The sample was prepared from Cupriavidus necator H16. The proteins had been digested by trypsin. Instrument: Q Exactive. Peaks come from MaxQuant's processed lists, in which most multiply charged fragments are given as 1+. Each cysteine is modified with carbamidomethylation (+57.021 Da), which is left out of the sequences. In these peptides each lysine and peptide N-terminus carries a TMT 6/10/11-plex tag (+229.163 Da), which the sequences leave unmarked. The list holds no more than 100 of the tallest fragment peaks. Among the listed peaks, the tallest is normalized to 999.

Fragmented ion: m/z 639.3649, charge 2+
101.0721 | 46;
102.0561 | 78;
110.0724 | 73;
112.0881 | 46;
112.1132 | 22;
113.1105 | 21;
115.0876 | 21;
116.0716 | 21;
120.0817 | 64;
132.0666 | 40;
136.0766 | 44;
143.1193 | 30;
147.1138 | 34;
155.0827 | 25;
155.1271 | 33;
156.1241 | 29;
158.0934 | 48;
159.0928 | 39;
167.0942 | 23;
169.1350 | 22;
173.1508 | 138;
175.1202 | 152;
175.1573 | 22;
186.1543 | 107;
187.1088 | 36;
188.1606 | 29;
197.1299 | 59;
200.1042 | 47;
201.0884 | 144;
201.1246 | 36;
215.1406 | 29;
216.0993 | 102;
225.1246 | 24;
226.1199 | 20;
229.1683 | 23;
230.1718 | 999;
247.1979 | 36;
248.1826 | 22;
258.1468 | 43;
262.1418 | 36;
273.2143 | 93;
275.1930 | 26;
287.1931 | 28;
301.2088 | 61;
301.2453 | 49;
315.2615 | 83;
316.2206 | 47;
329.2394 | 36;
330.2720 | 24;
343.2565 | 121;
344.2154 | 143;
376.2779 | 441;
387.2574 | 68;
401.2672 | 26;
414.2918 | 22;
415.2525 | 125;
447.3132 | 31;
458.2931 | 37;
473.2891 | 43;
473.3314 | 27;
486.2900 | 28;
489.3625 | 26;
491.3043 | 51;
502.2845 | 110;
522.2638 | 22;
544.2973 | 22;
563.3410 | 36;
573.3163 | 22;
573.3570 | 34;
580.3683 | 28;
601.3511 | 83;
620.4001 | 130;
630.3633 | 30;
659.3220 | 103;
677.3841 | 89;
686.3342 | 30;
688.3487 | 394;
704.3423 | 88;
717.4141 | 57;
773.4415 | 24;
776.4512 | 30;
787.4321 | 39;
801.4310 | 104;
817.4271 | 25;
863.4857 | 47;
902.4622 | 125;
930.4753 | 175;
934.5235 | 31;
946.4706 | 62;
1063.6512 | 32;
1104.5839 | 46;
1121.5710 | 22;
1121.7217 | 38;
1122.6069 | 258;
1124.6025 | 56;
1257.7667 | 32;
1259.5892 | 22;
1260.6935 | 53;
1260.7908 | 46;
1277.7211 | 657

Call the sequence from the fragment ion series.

Precursor m/z 639.3649, charge 2+, neutral mass 1276.715 Da.

Beginning at water plus a proton (19.018), read the y ions from the C-terminus:
y1 376.2779: +357.2601 = K(+229.16)
y2 491.3043: +115.0264 = D
y3 677.3841: +186.0798 = W
y4 776.4512: +99.0671 = V
y5 863.4857: +87.0345 = S
y6 934.5235: +71.0378 = A
The gap from the last y ion to the whole peptide (MH+) is 343.20, which corresponds to N with the terminal +229.16

b series from the N-terminal end, starting value H+ (1.007):
b1 344.2154: +343.2081 = N with the terminal +229.16
b2 415.2525: +71.0371 = A
b3 502.2845: +87.0320 = S
b4 601.3511: +99.0666 = V
b5 787.4321: +186.0810 = W
b6 902.4622: +115.0301 = D
End of the b ladder to MH+ - H2O: 357.25 = K(+229.16)

Assigned peptide NASVWDK, theoretical mass 1276.718 Da.

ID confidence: firm, 99%
Ions assigned: 376.2779 = y(1), 491.3043 = y(2), 677.3841 = y(3), 776.4512 = y(4), 863.4857 = y(5), 934.5235 = y(6), 344.2154 = b(1), 415.2525 = b(2), 502.2845 = b(3), 601.3511 = b(4), 787.4321 = b(5), 902.4622 = b(6), 473.2891 = y(2)-H2O, 316.2206 = a(1), 387.2574 = a(2), 573.3570 = a(4), 630.3633 = precursor-H2O 2+, 159.0928 = Imm-W, 230.1718 = intact tag